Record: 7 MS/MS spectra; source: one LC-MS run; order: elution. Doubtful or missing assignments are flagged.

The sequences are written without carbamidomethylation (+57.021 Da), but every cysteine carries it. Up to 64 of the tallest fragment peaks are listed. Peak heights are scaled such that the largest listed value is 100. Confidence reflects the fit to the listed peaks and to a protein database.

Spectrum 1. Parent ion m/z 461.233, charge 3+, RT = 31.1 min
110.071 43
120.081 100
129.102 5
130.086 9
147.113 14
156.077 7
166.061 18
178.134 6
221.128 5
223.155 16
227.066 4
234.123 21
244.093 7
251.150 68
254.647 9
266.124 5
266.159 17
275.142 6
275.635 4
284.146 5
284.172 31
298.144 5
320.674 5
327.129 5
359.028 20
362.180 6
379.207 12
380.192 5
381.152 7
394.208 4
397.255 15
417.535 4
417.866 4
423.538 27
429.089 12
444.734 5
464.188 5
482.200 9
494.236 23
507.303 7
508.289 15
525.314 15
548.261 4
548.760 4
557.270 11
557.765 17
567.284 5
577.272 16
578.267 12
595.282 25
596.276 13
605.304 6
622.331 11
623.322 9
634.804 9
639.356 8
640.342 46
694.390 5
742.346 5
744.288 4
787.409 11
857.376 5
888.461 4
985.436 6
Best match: LHQDTFN(deam)QLHK
ID confidence: almost certain, 99%
Runners-up: none in contention
Marked peaks: 147.113 y1, 284.172 y2, 397.255 y3, 525.314 y4, 640.342 y5, 320.674 y5²⁺, 787.409 y6, 394.208 y6²⁺, 888.461 y7, 444.734 y7²⁺, 634.804 y10²⁺, 423.538 y10³⁺, 251.150 b2, 379.207 b3, 494.236 b4, 595.282 b5, 298.144 b5²⁺, 742.346 b6, 857.376 b7, 985.436 b8, 129.102 y1-H2O, 130.086 y1-NH3, 266.159 y2-H2O, 507.303 y4-H2O, 508.289 y4-NH3, 254.647 y4-NH3²⁺, 557.270 y9-H2O²⁺, 557.765 y9-NH3²⁺, 362.180 b3-NH3, 577.272 b5-H2O, 223.155 a2, 567.284 a5, 244.093 int. QD, 266.124 int. HQ, 381.152 int. HQD, 482.200 int. HQDT, 110.071 H immonium, 120.081 F immonium

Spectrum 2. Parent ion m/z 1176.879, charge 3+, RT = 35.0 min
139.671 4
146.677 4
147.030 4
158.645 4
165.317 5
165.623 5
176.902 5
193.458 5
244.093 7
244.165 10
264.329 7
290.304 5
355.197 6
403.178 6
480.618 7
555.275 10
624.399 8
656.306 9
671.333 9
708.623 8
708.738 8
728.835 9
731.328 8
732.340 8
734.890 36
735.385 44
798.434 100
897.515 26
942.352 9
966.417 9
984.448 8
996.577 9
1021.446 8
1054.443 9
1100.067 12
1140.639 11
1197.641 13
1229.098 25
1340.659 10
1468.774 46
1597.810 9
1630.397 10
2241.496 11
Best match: SENENQEQIEESKEQ(deam)QEPSSGGSVVPTVQEPK
ID confidence: about even, 40%
Runners-up: SENENQEQIEESKEQQ(deam)EPSSGGSVVPTVQEPK [less likely, 35%]; SENENQEQIEESKEQQEPSSGGSVVPTVQEPK at M+1 [less likely, 10%]
Marked peaks (best match): 244.165 y2, 798.434 y7, 897.515 y8, 996.577 y9, 1140.639 y11, 1197.641 y12, 1468.774 y15, 734.890 y15²⁺, 1597.810 y16, 1100.067 y21²⁺, 1229.098 y23²⁺, 966.417 b16²⁺, 355.197 y3-H2O, 1340.659 y25-H2O²⁺, 942.352 b8-NH3, 1054.443 b9-H2O, 244.093 int. EN, 735.385 y15²⁺ 13C

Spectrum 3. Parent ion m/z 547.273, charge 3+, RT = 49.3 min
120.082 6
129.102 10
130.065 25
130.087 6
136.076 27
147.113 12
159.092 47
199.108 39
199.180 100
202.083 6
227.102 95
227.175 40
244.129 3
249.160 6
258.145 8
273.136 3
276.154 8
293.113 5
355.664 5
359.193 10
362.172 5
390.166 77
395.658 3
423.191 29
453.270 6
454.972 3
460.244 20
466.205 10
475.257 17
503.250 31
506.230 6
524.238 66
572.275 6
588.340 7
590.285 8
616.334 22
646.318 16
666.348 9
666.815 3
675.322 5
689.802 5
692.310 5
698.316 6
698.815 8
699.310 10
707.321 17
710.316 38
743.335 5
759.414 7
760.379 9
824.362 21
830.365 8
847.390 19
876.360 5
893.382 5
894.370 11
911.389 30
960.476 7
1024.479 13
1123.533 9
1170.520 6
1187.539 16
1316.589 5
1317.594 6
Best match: ILPEYLSNWTM(ox)EK
ID confidence: almost certain, 99%
Runners-up: none in contention
Marked peaks: 147.113 y1, 276.154 y2, 423.191 y3, 524.238 y4, 710.316 y5, 355.664 y5²⁺, 824.362 y6, 911.389 y7, 1024.479 y8, 1187.539 y9, 1316.589 y10, 707.321 y11²⁺, 227.175 b2, 453.270 b4, 616.334 b5, 129.102 y1-H2O, 130.087 y1-NH3, 258.145 y2-H2O, 359.193 y3-CH4SO, 506.230 y4-H2O, 646.318 y5-CH4SO, 692.310 y5-H2O, 847.390 y7-CH4SO, 893.382 y7-H2O, 894.370 y7-NH3, 960.476 y8-CH4SO, 1170.520 y9-NH3, 675.322 y11-CH4SO²⁺, 698.316 y11-H2O²⁺, 698.815 y11-NH3²⁺, 199.180 a2, 588.340 a5, 199.108 int. PE-CO, 202.083 int. SN, 227.102 int. PE, 293.113 int. EY, 390.166 int. PEY, 503.250 int. LPEY, 590.285 int. PEYLS, 136.076 Y immonium, 159.092 W immonium, 699.310 y11-NH3²⁺ 13C, 1317.594 y10 13C

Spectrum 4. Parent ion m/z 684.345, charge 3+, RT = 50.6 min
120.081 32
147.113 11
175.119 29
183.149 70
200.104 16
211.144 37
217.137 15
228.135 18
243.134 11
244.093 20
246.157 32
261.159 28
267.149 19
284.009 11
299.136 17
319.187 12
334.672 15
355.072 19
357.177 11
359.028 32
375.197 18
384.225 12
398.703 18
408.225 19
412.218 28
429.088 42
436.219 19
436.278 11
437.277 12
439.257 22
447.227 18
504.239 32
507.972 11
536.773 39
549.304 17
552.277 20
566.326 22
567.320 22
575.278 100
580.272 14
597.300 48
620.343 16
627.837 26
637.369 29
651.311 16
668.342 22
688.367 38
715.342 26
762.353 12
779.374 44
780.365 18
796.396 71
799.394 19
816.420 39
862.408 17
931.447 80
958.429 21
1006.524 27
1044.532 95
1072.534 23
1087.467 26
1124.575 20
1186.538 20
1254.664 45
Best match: PSNIGQAQPIIDQLAEEAR at M+1
ID confidence: highly likely, 90%
Runners-up: none in contention
Marked peaks: 175.119 y1, 246.157 y2, 375.197 y3, 504.239 y4, 575.278 y5, 688.367 y6, 816.420 y7, 931.447 y8, 1044.532 y9, 1254.664 y11, 627.837 y11²⁺, 299.136 b3, 412.218 b4, 597.300 b6, 668.342 b7, 796.396 b8, 1006.524 b10, 799.394 y7-NH3, 580.272 b6-NH3, 651.311 b7-NH3, 779.374 b8-NH3, 384.225 a4, 183.149 int. PI-CO, 200.104 int. QA, 211.144 int. PI, 228.135 int. NI, 244.093 int. DQ, 357.177 int. IDQ, 439.257 int. PIID

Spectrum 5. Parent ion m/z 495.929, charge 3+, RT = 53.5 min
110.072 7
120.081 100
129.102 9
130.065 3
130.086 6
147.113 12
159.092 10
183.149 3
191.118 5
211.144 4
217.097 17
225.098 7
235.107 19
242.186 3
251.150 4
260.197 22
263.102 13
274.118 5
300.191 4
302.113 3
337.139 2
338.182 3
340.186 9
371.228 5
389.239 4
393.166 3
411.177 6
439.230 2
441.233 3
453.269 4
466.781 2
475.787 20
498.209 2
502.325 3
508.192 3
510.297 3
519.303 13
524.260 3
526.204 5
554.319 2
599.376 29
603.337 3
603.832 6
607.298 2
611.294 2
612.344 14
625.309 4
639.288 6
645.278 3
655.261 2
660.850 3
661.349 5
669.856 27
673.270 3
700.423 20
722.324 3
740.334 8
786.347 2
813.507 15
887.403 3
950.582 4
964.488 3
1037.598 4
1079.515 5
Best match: FN(deam)WSHLTPLELK
ID confidence: almost certain, 99%
Runners-up: none in contention
Marked peaks: 147.113 y1, 260.197 y2, 389.239 y3, 502.325 y4, 599.376 y5, 300.191 y5²⁺, 700.423 y6, 813.507 y7, 475.787 y8²⁺, 1037.598 y9, 519.303 y9²⁺, 612.344 y10²⁺, 669.856 y11²⁺, 263.102 b2, 673.270 b5, 337.139 b5²⁺, 887.403 b7, 129.102 y1-H2O, 130.086 y1-NH3, 242.186 y2-H2O, 371.228 y3-H2O, 466.781 y8-H2O²⁺, 510.297 y9-H2O²⁺, 603.337 y10-H2O²⁺, 603.832 y10-NH3²⁺, 660.850 y11-H2O²⁺, 661.349 y11-NH3²⁺, 655.261 b5-H2O, 235.107 a2, 645.278 a5, 183.149 int. PL-CO, 211.144 int. PL, 225.098 int. SH, 251.150 int. HL, 274.118 int. WS, 302.113 int. N(deam)W, 338.182 int. SHL, 340.186 int. PLE, 393.166 int. WSH-H2O, 411.177 int. WSH, 439.230 int. SHLT, 441.233 int. TPLE, 453.269 int. PLEL, 524.260 int. WSHL, 526.204 int. N(deam)WSH, 110.072 H immonium, 120.081 F immonium, 159.092 W immonium

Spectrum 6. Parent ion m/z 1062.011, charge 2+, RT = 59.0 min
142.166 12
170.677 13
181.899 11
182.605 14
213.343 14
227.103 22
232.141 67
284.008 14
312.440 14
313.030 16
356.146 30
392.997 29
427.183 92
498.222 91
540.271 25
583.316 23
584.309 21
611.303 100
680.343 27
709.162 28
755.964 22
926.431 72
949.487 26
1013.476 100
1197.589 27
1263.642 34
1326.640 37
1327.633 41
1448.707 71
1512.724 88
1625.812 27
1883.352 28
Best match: APEEAIWEALSVM(ox)GLYDGR
ID confidence: almost certain, 99%
Runners-up: none in contention
Marked peaks: 232.141 y2, 680.343 y6, 1013.476 y9, 1326.640 y12, 1512.724 y13, 1625.812 y14, 427.183 b4, 498.222 b5, 611.303 b6, 926.431 b8, 1197.589 b11, 583.316 a6, 227.103 int. PE, 356.146 int. PEE, 540.271 int. PEEAI, 1327.633 y12 13C

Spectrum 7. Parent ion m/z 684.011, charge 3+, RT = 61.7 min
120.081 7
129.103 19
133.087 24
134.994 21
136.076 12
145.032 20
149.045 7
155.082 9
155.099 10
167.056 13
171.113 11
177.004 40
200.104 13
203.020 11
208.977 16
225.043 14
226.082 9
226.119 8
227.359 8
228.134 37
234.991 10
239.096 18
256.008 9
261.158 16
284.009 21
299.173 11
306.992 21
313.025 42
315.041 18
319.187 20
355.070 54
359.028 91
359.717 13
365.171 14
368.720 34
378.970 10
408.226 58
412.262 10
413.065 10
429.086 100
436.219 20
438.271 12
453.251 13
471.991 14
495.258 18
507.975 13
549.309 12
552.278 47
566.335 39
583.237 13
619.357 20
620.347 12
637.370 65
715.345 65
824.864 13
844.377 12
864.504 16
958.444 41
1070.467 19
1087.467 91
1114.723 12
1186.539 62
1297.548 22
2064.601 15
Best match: QAGPVIAVQVENEYGSFNK
ID confidence: almost certain, 99%
Runners-up: none in contention
Marked peaks: 261.158 y2, 408.226 y3, 495.258 y4, 552.278 y5, 715.345 y6, 844.377 y7, 958.444 y8, 1087.467 y9, 1186.539 y10, 200.104 b2, 453.251 b5, 566.335 b6, 637.370 b7, 864.504 b9, 129.103 y1-H2O, 1297.548 y11-NH3, 436.219 b5-NH3, 549.309 b6-NH3, 619.357 b7-H2O, 620.347 b7-NH3, 155.082 int. GP, 171.113 int. AV, 226.119 int. AGP, 228.134 int. VQ, 299.173 int. AVQ, 120.081 F immonium, 136.076 Y immonium

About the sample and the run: Sample organism: Homo sapiens. Proteins were cut into peptides with trypsin. Note that fragmentation was by HCD.